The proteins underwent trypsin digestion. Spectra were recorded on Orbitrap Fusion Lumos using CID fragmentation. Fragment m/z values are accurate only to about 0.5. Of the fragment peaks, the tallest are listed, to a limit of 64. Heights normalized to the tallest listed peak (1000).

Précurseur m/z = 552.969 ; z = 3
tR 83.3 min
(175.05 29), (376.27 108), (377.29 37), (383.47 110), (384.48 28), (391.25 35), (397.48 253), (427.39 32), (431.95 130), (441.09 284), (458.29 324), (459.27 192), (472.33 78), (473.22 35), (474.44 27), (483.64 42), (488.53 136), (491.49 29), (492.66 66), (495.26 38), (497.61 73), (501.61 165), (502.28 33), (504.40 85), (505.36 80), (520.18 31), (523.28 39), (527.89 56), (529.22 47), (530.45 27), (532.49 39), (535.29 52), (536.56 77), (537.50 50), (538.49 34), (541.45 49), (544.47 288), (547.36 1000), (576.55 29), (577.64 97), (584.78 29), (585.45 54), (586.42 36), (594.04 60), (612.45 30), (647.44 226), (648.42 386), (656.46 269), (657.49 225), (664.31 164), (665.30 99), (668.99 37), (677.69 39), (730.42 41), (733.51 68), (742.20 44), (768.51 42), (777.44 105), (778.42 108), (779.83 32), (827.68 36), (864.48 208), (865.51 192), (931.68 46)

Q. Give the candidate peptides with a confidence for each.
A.
* [+229.1629]-IEIAHSLC[+57.0215]LSER (99%)

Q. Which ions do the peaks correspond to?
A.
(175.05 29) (?), (376.27 108) (?), (377.29 37) (?), (383.47 110) (?), (384.48 28) (?), (391.25 35) (y3), (397.48 253) (b5 2+), (427.39 32) (?), (431.95 130) (b6-H2O 2+), (441.09 284) (b6 2+), (458.29 324) (?), (459.27 192) (?), (472.33 78) (b2), (473.22 35) (?), (474.44 27) (?), (483.64 42) (?), (488.53 136) (b7-H2O 2+), (491.49 29) (?), (492.66 66) (?), (495.26 38) (?), (497.61 73) (?), (501.61 165) (y8 2+), (502.28 33) (?), (504.40 85) (y4), (505.36 80) (?), (520.18 31) (?), (523.28 39) (?), (527.89 56) (?), (529.22 47) (?), (530.45 27) (?), (532.49 39) (?), (535.29 52) (?), (536.56 77) (?), (537.50 50) (?), (538.49 34) (?), (541.45 49) (?), (544.47 288) (?), (547.36 1000) (precursor-H2O 3+), (576.55 29) (?), (577.64 97) (b8 2+), (584.78 29) (?), (585.45 54) (b3), (586.42 36) (?), (594.04 60) (?), (612.45 30) (?), (647.44 226) (?), (648.42 386) (?), (656.46 269) (b4), (657.49 225) (?), (664.31 164) (y5), (665.30 99) (?), (668.99 37) (?), (677.69 39) (?), (730.42 41) (?), (733.51 68) (?), (742.20 44) (?), (768.51 42) (?), (777.44 105) (y6), (778.42 108) (?), (779.83 32) (?), (827.68 36) (?), (864.48 208) (y7), (865.51 192) (?), (931.68 46) (?)

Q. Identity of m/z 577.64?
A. The annotation at m/z 577.64 is b8 2+, which stands for the first 8 residues (IEIAHSLC), charge 2+.